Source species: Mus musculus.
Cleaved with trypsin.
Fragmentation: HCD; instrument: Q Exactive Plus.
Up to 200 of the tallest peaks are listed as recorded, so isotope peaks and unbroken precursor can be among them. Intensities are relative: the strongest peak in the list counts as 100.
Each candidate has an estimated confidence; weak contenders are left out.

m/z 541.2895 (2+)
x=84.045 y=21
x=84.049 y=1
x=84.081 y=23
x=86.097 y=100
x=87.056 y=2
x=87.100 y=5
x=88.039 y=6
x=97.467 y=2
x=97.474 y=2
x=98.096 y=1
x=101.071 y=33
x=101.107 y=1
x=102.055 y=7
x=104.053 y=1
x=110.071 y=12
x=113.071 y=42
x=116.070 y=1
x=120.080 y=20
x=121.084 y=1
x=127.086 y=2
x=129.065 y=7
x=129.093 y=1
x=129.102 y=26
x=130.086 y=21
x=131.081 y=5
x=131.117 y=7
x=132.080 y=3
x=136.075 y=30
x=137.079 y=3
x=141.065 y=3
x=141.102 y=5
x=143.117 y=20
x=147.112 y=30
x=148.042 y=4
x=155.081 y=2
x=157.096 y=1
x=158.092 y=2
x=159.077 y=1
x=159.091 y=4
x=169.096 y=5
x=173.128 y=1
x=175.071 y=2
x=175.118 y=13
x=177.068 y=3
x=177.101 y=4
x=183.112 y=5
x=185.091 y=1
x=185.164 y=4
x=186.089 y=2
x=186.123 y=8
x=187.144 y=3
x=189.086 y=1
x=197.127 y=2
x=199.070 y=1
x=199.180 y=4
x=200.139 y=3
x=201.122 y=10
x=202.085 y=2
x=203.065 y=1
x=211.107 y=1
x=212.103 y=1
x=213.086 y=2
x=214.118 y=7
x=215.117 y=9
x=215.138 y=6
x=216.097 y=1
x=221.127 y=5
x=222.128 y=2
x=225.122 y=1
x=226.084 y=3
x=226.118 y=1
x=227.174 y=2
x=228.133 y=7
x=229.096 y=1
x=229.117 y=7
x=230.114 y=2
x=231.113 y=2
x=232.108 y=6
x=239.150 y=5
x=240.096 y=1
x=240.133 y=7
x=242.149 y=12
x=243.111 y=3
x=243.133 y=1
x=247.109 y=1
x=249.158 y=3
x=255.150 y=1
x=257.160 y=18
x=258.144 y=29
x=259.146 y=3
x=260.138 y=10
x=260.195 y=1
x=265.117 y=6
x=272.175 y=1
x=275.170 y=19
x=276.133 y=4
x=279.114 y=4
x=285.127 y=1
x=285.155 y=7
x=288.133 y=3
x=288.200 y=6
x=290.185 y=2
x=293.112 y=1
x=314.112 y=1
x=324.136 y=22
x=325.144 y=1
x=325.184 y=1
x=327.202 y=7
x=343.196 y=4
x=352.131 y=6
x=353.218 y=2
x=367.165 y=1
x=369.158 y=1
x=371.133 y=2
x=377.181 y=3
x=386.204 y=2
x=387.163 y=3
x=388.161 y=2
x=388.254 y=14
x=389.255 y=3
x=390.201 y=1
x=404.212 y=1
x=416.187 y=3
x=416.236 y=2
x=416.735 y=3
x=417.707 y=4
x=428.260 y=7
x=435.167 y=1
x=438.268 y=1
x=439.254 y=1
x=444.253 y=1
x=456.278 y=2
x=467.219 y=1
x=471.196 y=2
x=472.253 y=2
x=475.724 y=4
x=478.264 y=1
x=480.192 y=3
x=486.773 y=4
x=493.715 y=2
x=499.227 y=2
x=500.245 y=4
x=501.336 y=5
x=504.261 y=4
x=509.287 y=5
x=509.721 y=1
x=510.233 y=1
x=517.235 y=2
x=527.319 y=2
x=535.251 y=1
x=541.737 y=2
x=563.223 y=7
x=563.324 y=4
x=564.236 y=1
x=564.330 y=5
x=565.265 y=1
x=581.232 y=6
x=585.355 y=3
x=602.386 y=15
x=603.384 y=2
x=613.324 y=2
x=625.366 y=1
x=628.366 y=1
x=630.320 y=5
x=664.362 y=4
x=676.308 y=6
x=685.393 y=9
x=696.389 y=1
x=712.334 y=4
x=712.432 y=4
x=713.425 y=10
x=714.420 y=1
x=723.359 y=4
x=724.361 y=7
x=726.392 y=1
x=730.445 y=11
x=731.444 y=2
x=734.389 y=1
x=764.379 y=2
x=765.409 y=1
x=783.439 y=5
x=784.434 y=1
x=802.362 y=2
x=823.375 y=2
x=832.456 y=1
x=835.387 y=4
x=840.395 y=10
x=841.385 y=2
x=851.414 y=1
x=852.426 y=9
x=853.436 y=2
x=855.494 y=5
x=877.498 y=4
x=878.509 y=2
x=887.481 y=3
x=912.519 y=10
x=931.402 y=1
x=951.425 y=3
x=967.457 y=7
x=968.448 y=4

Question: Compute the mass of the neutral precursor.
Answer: Computed: 1080.564 Da. Method: (m/z − 1.00728) × 2.

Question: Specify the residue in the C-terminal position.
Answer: Lysine, written K.

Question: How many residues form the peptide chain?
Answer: 8 amino acid residues.

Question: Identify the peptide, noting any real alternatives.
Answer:
* [+57.0215]-M[+15.9949]FQTLIQK | 0.85
* another sequence or form | 0.15

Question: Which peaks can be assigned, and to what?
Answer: 84.05 imm Q-NH3 | 84.08 imm K-NH3 | 86.10 imm L/I | 87.10 imm L/I isotope | 101.07 imm Q | 101.11 imm K | 104.05 imm M | 120.08 imm F | 121.08 imm F isotope | 129.10 y1-H2O+ | 130.09 y1-NH3+ | 147.11 y1+ | 177.07 a1+ | 257.16 y2-H2O+ | 258.14 y2-NH3+ | 259.15 y2-NH3+ isotope | 275.17 y2+ | 288.13 b2-CH4SO+ | 324.14 a2+ | 325.18 int. QTL-H2O | 343.20 int. QTL | 352.13 b2+ | 377.18 int. FQT | 388.25 y3+ | 389.26 y3+ isotope | 439.25 y7++ | 456.28 int. QTLI | 480.19 b3+ | 501.34 y4+ | 509.29 parent-CH4SO++ | 517.24 b4-CH4SO+ | 563.22 b4-H2O+ | 581.23 b4+ | 585.36 y5-NH3+ | 602.39 y5+ | 630.32 b5-CH4SO+ | 676.31 b5-H2O+ | 712.43 y6-H2O+ | 713.43 y6-NH3+ | 730.45 y6+ | 731.44 y6+ isotope | 877.50 y7+

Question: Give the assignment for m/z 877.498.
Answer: The annotation at m/z 877.498 is y7+, which stands for the last 7 residues (FQTLIQK), charge 1+.

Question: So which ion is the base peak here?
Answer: The peak at m/z 86.097 comes from imm L/I, that is, the immonium ion of leucine or isoleucine.